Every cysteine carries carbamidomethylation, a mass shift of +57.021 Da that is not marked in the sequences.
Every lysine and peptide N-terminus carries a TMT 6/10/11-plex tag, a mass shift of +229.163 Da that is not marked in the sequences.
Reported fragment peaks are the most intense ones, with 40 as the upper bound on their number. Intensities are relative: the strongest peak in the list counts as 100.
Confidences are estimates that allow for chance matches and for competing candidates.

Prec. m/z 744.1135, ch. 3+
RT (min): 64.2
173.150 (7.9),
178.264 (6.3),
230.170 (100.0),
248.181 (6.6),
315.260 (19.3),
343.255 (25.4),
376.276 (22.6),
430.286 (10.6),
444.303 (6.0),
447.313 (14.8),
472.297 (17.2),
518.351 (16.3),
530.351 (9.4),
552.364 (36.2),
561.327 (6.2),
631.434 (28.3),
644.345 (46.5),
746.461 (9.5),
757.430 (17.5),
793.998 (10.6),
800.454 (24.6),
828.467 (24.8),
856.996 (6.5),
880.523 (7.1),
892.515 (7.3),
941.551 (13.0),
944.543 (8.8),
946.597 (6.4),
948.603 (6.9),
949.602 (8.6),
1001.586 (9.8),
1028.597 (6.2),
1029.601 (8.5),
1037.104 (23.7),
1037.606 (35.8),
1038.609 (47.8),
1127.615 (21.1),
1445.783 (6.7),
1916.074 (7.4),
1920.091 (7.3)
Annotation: 376.28: y1 +K; 447.31: y2 +A; 518.35: y3 +A; 631.43: y4 +L; 746.46: y5 +D; 552.36: y6^2+ +K; 794.00: y11^2+; 944.54: y14^2+ +EGD; 343.26: b1 +L; 472.30: b2 +E; 644.35: b4 +GD; 757.43: b5 +L; 828.47: b6 +A; 941.55: b7 +L; 1127.62: b9 +AD; 800.45: b11^2+ +KD; 857.00: b12^2+ +L; 892.52: b13^2+ +A; 430.29: y2-17; 315.26: a1; 444.30: a2; 230.17: intact tag
Rank 1: LEGDLALADKDLAAK [99%]
Modifications: only the fixed ones
Formula: C91[13C]12H175N20[15N]3O30
Explained intensity: 69%
Bond coverage: 12 of 14
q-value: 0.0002
Protein: Protein AHNAK2 isoform X2 (Ahnak2, A0A9J7FZR3)
Observed mass: 2229.319 Da
Order taken from the database: G3-D4, A8-D9

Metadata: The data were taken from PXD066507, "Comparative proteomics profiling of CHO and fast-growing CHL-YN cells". Sample origin: Cricetulus griseus. Digested with trypsin. The spectra come from Orbitrap Fusion Lumos, and fragmentation was by HCD.